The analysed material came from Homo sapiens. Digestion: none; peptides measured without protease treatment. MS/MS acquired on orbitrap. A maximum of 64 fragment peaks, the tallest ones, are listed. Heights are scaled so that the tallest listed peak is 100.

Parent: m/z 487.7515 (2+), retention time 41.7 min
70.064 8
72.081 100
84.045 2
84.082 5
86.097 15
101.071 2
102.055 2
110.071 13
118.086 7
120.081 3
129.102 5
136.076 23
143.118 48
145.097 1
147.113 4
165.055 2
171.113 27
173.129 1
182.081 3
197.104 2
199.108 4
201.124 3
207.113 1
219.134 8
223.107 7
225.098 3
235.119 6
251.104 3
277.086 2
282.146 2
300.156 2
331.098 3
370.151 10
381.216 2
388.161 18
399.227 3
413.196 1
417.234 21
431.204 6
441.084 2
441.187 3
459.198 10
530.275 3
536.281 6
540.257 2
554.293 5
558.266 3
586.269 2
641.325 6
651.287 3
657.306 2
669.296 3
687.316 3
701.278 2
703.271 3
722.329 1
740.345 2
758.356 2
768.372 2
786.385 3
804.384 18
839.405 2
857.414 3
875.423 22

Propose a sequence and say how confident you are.
VAYSHPTTV
Probability: 99%

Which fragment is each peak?
Imm-P (70.064), Imm-V (72.081), Imm-H (110.071), y1 (118.086), Imm-Y (136.076), a2 (143.118), b2 (171.113), int SH-CO (197.104), int PT (199.108), y2-H2O (201.124), y2 (219.134), int YS-CO (223.107), int SH (225.098), int HP (235.119), int YS (251.104), int PTT-H2O (282.146), int PTT (300.156), int YSH-H2O (370.151), int YSH (388.161), y4-H2O (399.227), y4 (417.234), int AYSH (459.198), a5 (530.275), y5-H2O (536.281), b5-H2O (540.257), y5 (554.293), b5 (558.266), y6 (641.325), y7 (804.384), b8-H2O (839.405), b8 (857.414), y8 (875.423)

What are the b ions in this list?
b2, b5 and b8.